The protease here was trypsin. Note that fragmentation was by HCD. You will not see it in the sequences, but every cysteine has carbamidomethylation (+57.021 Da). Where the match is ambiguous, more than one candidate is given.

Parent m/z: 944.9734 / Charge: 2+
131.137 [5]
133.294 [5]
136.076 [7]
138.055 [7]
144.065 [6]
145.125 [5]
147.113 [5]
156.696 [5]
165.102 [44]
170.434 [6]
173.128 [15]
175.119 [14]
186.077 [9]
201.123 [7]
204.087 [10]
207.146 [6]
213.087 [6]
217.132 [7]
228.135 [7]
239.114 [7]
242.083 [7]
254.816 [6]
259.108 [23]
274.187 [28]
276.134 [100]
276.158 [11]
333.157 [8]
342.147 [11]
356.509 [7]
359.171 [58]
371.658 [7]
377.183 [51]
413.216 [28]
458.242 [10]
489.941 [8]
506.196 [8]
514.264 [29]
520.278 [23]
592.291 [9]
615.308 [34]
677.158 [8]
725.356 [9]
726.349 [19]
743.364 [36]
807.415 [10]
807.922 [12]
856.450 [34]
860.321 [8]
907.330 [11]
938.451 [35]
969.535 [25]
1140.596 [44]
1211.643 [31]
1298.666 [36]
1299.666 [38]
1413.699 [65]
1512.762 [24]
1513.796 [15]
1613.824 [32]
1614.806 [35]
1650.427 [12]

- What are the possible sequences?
  FQTVDSAGNLIQTTHEK
Match probability: 99%

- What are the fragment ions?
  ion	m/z
y1	147.11
int(TV-28)	173.13
int(TV)	201.12
int(NL)	228.14
int(TH)	239.11
b2-17	259.11
b2	276.13
y2	276.16
b3-18	359.17
b3	377.18
y3	413.22
b4-18	458.24
y4	514.26
y5	615.31
y6-18	725.36
y6-17	726.35
y6	743.36
b15^2	807.42
b15^2+i	807.92
y7	856.45
y8	969.54
y10	1140.60
y11	1211.64
y12	1298.67
y12+i	1299.67
y13	1413.70
y14	1512.76
y15	1613.82

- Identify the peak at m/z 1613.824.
  What appears at m/z 1613.824 is y15, namely the last 15 residues (TVDSAGNLIQTTHEK), charge 1+.

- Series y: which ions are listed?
  y1, y2, y3, y4, y5, y6, y7, y8, y10, y11, y12, y13, y14 and y15.

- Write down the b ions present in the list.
  b2, b3 and b15.

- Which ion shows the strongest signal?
  You are looking at b2 at m/z 276.134, which corresponds to the first 2 residues (FQ), charge 1+.